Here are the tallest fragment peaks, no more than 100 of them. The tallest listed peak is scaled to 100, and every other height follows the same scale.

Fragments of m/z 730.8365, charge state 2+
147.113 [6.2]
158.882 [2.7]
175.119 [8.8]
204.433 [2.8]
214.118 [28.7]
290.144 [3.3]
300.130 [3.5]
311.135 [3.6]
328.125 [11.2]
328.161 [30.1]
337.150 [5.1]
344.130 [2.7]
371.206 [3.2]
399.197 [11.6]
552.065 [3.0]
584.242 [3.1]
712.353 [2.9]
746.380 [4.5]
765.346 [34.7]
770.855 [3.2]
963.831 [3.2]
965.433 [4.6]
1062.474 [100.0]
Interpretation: VNNAPAEPMDTSSK - 90%
PTMs: none; Calculated monoisotopic mass: 1459.6613 Da; Mass error: -2.0 ppm; Share of listed intensity explained: 81%; Measured neutral mass: 1459.658 Da; Residues whose order the peaks leave open: V1-N2, A6-E7, P8-S13
Fragment ions: 147.113 = y1 | 214.118 = b2 | 300.130 = internal NNA | 311.135 = b3-NH3 | 328.161 = b3 | 344.130 = internal PMD | 371.206 = a4 | 399.197 = b4 | 765.346 = y7 | 965.433 = y9 | 1062.474 = y10

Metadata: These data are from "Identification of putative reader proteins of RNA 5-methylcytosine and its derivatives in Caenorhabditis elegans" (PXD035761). Derived from Caenorhabditis elegans. The sample: material: whole worm lysate, RNA bait pulldown; time: gravid adult; medium: NGM plates with E. coli HB101. For digestion, trypsin was used. MS instrument: Q Exactive. Fragments with a clear isotope pattern were recalculated as singly charged ions.